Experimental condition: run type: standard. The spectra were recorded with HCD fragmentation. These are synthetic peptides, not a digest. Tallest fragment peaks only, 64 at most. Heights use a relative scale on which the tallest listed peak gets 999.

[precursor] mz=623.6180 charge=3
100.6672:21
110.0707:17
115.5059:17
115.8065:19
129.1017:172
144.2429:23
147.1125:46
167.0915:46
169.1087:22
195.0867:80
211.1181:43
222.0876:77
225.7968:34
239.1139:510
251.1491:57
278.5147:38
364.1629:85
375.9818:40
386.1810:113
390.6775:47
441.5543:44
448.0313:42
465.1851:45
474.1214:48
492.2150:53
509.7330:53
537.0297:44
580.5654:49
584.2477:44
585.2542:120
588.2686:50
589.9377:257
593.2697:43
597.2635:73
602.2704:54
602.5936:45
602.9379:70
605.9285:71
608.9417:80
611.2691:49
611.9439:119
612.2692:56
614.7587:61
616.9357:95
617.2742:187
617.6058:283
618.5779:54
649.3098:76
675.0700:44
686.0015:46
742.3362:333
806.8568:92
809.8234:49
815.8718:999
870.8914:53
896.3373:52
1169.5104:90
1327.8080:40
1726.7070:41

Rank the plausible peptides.
THFGEKPYEC[Carbamidomethyl]KQC[Carbamidomethyl]GK, near certain

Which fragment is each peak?
- imm(H), 110.0707
- y1-18, 129.1017
- y1, 147.1125
- a2, 211.1181
- b2, 239.1139
- y3, 364.1629
- b3, 386.1810
- y6^2, 390.6775
- y4, 492.2150
- y9^2, 585.2542
- y14^3, 589.9377
- precursor-18^3, 617.6058
- y10^2, 649.3098
- y12^2, 742.3362
- y13-18^2, 806.8568
- y13^2, 815.8718
- y9, 1169.5104